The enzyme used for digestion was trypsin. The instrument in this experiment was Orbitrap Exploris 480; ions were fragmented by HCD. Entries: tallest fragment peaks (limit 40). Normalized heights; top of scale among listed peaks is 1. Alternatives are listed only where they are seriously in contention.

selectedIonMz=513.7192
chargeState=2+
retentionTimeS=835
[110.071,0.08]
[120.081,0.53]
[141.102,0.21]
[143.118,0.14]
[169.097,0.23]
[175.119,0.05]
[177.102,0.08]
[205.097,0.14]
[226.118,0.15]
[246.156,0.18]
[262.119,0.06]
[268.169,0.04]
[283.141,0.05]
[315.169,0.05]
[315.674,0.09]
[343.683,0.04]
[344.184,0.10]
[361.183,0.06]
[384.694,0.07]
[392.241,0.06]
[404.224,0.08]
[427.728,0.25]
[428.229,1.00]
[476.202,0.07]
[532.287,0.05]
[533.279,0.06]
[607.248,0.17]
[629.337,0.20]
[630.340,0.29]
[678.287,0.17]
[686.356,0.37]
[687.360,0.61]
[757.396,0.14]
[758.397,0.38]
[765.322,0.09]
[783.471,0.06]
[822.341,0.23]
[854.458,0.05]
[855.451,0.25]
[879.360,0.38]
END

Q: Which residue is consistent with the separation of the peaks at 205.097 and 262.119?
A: Difference 57.022, in line with glycine (G) (residue mass 57.021).

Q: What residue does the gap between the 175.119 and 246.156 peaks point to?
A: The gap amounts to 71.037; the matching residue is alanine (A) at residue mass 71.037.

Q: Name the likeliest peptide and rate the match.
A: FGGSAMDDAR
Posterior probability: 99%

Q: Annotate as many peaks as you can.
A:
175.119	y1
246.156	y2
361.183	y3
607.248	y5
678.287	y6
765.322	y7
822.341	y8
879.360	y9
205.097	b2
262.119	b3
177.102	a2
120.081	imm. F
Probable co-eluting peptide: GLPAGPGAATGR/2 at m/z 512.78, with y4 404.224, y6 532.287, y7 629.337, y8 686.356, y9 757.396